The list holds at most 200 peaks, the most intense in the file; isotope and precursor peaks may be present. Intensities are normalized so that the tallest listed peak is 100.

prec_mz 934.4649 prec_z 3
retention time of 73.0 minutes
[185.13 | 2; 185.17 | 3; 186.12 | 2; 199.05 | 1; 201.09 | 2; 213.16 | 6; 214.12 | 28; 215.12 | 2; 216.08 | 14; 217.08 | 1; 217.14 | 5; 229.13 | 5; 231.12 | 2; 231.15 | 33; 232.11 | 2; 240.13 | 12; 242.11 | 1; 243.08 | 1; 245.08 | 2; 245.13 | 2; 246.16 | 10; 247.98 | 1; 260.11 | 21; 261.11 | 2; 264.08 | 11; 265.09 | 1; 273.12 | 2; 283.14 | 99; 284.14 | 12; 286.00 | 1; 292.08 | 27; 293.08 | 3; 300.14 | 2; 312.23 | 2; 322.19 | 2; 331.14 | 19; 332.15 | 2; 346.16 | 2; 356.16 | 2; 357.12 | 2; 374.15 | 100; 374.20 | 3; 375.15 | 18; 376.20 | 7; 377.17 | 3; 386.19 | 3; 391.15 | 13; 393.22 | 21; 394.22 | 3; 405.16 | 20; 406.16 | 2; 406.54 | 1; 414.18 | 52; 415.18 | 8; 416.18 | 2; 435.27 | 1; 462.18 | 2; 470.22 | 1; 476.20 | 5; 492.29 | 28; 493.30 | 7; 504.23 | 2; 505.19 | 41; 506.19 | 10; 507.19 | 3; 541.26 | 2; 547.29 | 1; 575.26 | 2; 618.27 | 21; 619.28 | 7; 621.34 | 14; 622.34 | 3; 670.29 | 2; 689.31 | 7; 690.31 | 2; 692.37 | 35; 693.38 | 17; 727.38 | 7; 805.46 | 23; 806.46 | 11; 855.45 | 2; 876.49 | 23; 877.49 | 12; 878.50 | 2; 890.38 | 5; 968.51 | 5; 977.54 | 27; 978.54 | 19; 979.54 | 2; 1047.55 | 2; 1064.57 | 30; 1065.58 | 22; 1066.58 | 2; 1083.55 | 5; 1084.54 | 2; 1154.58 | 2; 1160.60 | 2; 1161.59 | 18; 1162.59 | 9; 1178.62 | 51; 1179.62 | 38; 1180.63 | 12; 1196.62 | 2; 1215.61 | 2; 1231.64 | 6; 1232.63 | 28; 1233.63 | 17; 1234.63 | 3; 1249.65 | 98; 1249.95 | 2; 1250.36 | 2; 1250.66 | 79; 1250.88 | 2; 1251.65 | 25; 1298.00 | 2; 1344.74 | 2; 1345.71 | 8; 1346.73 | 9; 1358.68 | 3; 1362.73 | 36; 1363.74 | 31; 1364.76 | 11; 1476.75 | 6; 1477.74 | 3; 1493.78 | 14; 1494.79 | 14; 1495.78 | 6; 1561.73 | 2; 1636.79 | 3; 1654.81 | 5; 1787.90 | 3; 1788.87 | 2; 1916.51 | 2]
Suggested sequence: VLVLDEADEMLSQGFADQIYEIFR
Assignment confidence: 90%
Mods: none
Mass error: +3.5 ppm
Intensity explained: 3%
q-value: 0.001
Protein: Probable eukaryotic initiation factor 4A (LMXM_01_0770, E9AJG4)
Protein positions: 227-250
Organism: Leishmania mexicana
Precursor neutral mass: 2800.373 Da
Annotation: 727.38 y5, 213.16 b2, 1083.55 y8, 968.51 y7, 1358.68 y11, 185.17 a2, 322.19 y2, 855.45 b8, 1154.58 y9, 312.23 b3, 435.27 y3, 547.29 y4-NH3

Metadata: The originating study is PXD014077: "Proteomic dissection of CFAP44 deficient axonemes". Origin (species): Leishmania mexicana MHOM/GT/2001/U1103. The digest was prepared with trypsin. Measured on Q Exactive (HCD).